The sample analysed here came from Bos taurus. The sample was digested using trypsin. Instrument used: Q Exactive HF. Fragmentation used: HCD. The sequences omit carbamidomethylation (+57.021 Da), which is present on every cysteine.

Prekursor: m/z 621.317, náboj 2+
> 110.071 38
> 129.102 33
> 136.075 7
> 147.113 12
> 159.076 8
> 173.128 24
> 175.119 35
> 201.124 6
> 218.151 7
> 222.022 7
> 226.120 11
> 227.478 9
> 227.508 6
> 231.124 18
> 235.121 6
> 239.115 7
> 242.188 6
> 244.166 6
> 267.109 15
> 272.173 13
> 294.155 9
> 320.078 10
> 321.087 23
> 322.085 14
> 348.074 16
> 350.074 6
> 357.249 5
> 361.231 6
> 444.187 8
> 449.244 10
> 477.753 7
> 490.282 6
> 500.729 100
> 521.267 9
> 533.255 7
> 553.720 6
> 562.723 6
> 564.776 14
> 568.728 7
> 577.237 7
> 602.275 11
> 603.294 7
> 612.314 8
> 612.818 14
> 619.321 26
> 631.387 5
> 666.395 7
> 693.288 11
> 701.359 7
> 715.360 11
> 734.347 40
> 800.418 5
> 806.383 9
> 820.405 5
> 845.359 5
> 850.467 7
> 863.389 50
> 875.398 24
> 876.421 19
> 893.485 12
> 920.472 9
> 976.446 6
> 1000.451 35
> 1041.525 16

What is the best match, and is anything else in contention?
LKHEN[Deamidated]EMALR [0.99]

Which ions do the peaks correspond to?
| m/z | ion |
|---|---|
| 110.07 | imm. H |
| 175.12 | y1 |
| 239.12 | internal HE-CO |
| 242.19 | b2 |
| 267.11 | internal HE |
| 361.23 | b3-H2O |
| 490.28 | y4 |
| 500.73 | y8++ |
| 564.78 | y9++ |
| 612.31 | parent-H2O++ |
| 619.32 | y5 |
| 734.35 | y6 |
| 863.39 | y7 |
| 1000.45 | y8 |

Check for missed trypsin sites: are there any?
Missed sites: 1, after K2.

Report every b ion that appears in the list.
b2.